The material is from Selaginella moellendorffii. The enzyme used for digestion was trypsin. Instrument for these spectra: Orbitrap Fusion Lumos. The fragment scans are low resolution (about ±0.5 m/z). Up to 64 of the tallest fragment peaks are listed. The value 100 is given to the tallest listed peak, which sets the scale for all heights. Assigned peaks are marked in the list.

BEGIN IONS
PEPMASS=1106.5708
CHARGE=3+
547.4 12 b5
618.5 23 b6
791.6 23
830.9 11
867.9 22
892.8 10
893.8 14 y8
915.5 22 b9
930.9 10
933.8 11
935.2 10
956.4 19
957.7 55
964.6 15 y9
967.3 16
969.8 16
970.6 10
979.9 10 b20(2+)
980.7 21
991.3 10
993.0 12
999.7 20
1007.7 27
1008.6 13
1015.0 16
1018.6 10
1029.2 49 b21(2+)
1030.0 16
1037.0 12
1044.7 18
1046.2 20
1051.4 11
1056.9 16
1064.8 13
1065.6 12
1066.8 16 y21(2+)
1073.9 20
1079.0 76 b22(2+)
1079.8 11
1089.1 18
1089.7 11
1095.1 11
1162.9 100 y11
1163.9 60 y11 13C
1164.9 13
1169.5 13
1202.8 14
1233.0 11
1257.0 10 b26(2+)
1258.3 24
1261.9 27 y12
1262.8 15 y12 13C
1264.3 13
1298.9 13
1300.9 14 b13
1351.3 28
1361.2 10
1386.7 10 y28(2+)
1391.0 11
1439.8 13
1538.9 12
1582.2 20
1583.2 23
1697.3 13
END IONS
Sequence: SM[Oxidation]IAQAPTVGDVNGDGITDVVVPTASGNIYVLK
Chance of being right: 90%
Calculated mass: 3316.6861 Da | Share of listed intensity explained: 38% | Backbone bonds with an ion: 11 of 32 | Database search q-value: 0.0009 | Precursor neutral mass: 3316.691 Da | Order not shown by the fragments: S1-Q5, P7-V9, G10-V12, G14-V20, P23-T24, G27-K33